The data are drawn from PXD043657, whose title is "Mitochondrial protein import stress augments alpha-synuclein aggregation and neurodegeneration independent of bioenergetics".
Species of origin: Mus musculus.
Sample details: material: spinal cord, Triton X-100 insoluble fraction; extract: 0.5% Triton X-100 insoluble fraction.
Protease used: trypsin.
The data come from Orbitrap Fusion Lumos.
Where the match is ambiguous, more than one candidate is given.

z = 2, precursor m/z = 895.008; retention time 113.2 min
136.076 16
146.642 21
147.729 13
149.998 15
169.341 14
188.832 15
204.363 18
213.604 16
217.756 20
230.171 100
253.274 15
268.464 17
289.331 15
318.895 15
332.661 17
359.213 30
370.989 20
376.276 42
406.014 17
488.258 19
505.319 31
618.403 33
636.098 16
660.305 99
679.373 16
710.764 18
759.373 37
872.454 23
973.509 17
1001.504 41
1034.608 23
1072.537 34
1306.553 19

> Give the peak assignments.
[(230.171, "cleaved tag"), (660.305, "b4"), (376.276, "y1"), (1001.504, "b7"), (759.373, "b5"), (1072.537, "b8"), (618.403, "y3"), (505.319, "y2"), (359.213, "b1"), (872.454, "b6"), (488.258, "b2"), (973.509, "a7")]

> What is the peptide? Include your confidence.
1. (+229.16)-EEGDVLEAVLEK(+229.16), confident, 99%

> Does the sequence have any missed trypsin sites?
None.